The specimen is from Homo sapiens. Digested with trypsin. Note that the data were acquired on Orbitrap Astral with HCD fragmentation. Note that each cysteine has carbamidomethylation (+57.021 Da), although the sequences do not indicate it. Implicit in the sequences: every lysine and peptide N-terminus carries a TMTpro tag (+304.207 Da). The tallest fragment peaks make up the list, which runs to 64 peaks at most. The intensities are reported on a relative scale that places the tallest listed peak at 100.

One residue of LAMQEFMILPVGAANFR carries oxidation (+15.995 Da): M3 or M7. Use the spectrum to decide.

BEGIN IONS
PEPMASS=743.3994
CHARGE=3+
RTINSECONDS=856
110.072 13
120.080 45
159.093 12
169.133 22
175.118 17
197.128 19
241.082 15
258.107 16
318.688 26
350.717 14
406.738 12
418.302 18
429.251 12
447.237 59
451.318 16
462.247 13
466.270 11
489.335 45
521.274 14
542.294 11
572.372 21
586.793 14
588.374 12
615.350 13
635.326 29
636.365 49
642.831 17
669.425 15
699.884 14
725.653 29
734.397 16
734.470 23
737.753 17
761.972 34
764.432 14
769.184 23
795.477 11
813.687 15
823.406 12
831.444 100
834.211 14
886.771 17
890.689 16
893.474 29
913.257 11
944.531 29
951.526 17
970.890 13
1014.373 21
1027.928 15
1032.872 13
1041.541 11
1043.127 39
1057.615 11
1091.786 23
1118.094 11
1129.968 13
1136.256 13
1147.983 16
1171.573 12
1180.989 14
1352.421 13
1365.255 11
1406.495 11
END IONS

LAM[Oxidation]QEFMILPVGAANFR, modified at M3. When tested against b3 at 636.365, b4 at 764.432 and b5 at 893.474, the placement at M3 holds and the placement at M7 does not.

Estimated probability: 99%
Fragment matches: [(120.080, "immonium F"), (175.118, "y1"), (418.302, "b1"), (489.335, "b2"), (572.372, "b3-CH4SO"), (635.326, "y6"), (636.365, "b3"), (734.397, "y7"), (764.432, "b4"), (831.444, "y8"), (893.474, "b5"), (944.531, "y9"), (1057.615, "y10"), (1171.573, "b7")]